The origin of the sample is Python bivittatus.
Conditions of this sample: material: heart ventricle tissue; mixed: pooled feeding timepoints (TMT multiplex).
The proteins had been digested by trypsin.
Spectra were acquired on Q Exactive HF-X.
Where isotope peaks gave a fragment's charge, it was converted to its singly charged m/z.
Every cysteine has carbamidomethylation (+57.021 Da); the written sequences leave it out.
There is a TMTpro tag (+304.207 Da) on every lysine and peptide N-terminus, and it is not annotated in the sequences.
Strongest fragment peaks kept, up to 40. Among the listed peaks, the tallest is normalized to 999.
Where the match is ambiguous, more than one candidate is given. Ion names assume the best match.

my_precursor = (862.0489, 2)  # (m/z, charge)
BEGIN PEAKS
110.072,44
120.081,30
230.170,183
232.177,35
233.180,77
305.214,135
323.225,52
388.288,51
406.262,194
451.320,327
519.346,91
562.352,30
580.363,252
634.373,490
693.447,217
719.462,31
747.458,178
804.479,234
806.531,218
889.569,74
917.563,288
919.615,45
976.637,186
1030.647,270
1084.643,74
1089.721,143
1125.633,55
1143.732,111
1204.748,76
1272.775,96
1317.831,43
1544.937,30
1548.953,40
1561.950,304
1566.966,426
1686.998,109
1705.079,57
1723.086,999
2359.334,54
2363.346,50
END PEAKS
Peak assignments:
| m/z | ion |
|---|---|
| 451.320 | y1 |
| 580.363 | y2 |
| 693.447 | y3 |
| 806.531 | y4 |
| 919.615 | y5 |
| 976.637 | y6 |
| 1089.721 | y7 |
| 1204.748 | y8 |
| 1317.831 | y9 |
| 406.262 | b1 |
| 519.346 | b2 |
| 634.373 | b3 |
| 747.458 | b4 |
| 804.479 | b5 |
| 917.563 | b6 |
| 1030.647 | b7 |
| 1143.732 | b8 |
| 1272.775 | b9 |
| 562.352 | y2-H2O |
| 719.462 | a4 |
| 889.569 | a6 |
| 1723.086 | precursor |
| 305.214 | intact tag |
Proposed sequence: TIDIGILIEK, firm
Mods: only the fixed ones
Molecular formula: C67[13C]14H141N13[15N]4O22
Error: +2.6 ppm
Share of listed intensity explained: 74%
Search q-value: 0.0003
Protein match: Apolipoprotein B-100 (APOB, A0A9F3QUS3)